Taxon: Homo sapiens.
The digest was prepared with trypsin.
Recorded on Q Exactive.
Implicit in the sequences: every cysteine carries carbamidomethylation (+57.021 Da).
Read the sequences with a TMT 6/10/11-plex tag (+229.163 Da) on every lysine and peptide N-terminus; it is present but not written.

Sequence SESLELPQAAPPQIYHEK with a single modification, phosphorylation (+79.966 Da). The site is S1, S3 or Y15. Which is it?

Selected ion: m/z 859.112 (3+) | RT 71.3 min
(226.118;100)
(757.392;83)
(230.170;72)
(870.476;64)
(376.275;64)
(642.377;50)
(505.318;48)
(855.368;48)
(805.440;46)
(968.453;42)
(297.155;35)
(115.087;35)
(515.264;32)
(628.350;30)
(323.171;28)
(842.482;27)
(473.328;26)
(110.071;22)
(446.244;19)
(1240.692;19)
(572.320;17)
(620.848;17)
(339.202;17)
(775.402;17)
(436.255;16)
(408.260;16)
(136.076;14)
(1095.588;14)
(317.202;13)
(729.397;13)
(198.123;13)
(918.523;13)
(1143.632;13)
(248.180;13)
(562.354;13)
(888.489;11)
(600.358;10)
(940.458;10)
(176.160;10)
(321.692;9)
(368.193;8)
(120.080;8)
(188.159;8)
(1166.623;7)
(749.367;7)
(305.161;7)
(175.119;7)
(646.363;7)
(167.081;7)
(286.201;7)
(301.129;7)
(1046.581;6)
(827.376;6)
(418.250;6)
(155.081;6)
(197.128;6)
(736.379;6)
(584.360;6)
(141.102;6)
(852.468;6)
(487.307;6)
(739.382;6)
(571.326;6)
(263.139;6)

Looking at b1 at 317.202 and b2 at 446.244, the match is with S3, not with S1. y4 at 805.440, b5 at 855.368 and b6 at 968.453 can be matched with the modification on S3, but not with it on Y15. With the modification at S3, the peptide reads SES[+79.9663]LELPQAAPPQIYHEK.

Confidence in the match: confident
Explained peaks:
- Imm-H, 110.071
- Imm-Y, 136.076
- PQ-CO internal, 198.123
- PQ internal, 226.118
- cleaved tag, 230.170
- PQA internal, 297.155
- YH internal, 301.129
- b1, 317.202
- y3++, 321.692
- PPQ internal, 323.171
- LPQ internal, 339.202
- PQAA internal, 368.193
- y1, 376.275
- a2, 418.250
- PPQI internal, 436.255
- b2, 446.244
- y2-H2O, 487.307
- y2, 505.318
- b3-H3PO4, 515.264
- y7++, 572.320
- y8++, 620.848
- b4-H3PO4, 628.350
- y3, 642.377
- PPQIYH internal, 736.379
- b5-H3PO4, 757.392
- y4, 805.440
- a5, 827.376
- y13-NH3++, 852.468
- b5, 855.368
- b6-H3PO4, 870.476
- y5, 918.523
- a6, 940.458
- b6, 968.453
- y6, 1046.581
- b8-H3PO4, 1095.588
- y7, 1143.632
- b9-H3PO4, 1166.623
- y8, 1240.692